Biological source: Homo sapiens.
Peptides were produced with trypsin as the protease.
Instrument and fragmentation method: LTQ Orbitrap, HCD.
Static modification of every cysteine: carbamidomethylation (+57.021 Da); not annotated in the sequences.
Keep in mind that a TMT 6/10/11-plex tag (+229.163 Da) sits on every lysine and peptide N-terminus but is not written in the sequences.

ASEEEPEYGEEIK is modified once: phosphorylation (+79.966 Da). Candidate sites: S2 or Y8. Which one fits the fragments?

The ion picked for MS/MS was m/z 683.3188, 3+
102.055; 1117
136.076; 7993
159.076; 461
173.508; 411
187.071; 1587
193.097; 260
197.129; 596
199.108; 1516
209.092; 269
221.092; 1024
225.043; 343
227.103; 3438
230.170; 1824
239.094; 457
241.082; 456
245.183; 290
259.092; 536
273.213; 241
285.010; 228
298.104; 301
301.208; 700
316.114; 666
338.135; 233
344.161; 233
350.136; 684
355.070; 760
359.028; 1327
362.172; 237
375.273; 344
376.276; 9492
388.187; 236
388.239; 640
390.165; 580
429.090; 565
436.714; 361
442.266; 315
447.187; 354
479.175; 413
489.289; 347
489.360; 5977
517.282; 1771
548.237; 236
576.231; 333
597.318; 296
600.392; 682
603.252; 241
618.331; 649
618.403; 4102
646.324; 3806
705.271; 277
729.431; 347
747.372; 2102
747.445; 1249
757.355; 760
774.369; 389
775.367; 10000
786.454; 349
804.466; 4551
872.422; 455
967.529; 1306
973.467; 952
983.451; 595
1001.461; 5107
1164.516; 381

site: Y8 | peptide: ASEEEPEY(ph)GEEIK. Agreement with b4 at 646.324, b5 at 775.367 and b7 at 1001.461 is found for Y8 but not for S2.

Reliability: near certain, 99%
Labelled peaks: imm(E) at 102.055 | imm(Y) at 136.076 | internal-GE-CO at 159.076 | internal-GE at 187.071 | internal-EP-CO at 199.108 | internal-EP-H2O at 209.092 | internal-EP at 227.103 | intact tag at 230.170 | internal-EE-H2O at 241.082 | y2²⁺ at 245.183 | internal-EE at 259.092 | a1 at 273.213 | internal-GEE-H2O at 298.104 | b1 at 301.208 | internal-GEE at 316.114 | y1 at 376.276 | b2 at 388.239 | a3 at 489.289 | y2 at 489.360 | b3 at 517.282 | y3-H2O at 600.392 | a4 at 618.331 | y3 at 618.403 | b4 at 646.324 | y4-H2O at 729.431 | a5 at 747.372 | y4 at 747.445 | b5-H2O at 757.355 | b5 at 775.367 | y5-H2O at 786.454 | y5 at 804.466 | b6 at 872.422 | a7 at 973.467 | b7-H2O at 983.451 | b7 at 1001.461